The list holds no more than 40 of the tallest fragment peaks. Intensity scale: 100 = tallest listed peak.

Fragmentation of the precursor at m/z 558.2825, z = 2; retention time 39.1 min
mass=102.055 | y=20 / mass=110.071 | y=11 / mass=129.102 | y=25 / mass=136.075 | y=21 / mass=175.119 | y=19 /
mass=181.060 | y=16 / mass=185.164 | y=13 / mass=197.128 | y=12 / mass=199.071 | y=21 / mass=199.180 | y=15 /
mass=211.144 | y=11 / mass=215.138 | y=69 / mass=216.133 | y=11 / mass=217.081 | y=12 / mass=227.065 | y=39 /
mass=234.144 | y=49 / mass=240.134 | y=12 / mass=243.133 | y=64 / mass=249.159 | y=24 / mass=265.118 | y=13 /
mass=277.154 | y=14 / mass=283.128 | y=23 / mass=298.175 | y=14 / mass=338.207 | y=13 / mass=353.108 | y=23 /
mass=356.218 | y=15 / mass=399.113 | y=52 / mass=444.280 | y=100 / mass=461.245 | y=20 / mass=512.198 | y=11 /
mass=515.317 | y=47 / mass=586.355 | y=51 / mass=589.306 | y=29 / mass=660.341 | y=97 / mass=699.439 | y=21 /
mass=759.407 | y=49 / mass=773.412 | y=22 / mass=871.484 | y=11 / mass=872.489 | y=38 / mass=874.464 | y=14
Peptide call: EDGDLAAPLSK - confident, 99%
Molecular formula: C47H78N12O19; Monoisotopic mass: 1114.5506 Da; Intensity explained: 44%; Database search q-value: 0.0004; Precursor neutral mass: 1114.550 Da; Residues the ladder does not order: E1-D2, G3-D4, P8-L9, S10-K11
Annotated peaks:
* 102.055 = a1
* 129.102 = y1-H2O
* 216.133 = y2-H2O
* 217.081 = a2
* 227.065 = b2-H2O
* 234.144 = y2
* 240.134 = internal AAP
* 249.159 = y5-H2O^2
* 298.175 = internal PLS
* 399.113 = b4-H2O
* 444.280 = y4
* 512.198 = b5-H2O
* 515.317 = y5
* 586.355 = y6
* 699.439 = y7
* 871.484 = y9

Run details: The sample originates from Drosophila melanogaster. The peptides come from proteins digested with trypsin. The mass spectrometer used was Q Exactive, with HCD as the fragmentation method.